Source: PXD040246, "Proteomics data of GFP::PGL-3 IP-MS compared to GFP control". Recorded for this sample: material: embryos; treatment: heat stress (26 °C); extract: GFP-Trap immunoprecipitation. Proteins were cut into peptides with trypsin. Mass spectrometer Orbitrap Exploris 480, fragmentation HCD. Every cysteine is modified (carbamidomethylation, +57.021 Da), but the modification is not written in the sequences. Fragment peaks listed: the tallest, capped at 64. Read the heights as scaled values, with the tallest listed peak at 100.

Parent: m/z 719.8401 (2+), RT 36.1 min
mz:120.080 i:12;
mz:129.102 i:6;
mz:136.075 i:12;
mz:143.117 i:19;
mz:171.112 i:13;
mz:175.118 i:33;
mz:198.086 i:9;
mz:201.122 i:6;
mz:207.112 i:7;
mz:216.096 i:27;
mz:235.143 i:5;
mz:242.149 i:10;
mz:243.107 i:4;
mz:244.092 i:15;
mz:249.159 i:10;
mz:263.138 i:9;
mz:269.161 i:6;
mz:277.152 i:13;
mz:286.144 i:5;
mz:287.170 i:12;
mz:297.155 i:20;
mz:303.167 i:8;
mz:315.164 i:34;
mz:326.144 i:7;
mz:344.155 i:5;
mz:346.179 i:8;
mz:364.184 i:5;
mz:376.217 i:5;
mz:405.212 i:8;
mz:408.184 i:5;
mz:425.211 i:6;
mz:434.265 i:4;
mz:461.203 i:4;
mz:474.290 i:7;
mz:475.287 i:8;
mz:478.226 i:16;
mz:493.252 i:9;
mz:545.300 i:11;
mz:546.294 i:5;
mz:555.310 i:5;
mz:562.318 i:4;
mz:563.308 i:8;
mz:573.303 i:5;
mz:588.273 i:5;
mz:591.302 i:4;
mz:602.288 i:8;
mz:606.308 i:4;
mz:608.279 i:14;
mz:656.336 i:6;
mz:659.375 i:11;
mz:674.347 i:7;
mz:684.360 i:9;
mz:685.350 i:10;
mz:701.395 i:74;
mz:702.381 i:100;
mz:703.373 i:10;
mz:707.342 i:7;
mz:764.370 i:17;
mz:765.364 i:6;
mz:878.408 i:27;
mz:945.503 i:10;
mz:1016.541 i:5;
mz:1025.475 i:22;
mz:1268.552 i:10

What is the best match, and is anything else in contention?
AVDQFNGVDFNGR
Certainty: 99%

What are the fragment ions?
175.118	y1
346.179	y3
493.252	y4
608.279	y5
707.342	y6
764.370	y7
878.408	y8
1025.475	y9
1268.552	y11
171.112	b2
286.144	b3
143.117	a2
120.080	imm. F

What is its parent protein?
RRM domain-containing protein (rbm-3.2, O45713), residues 61 to 73.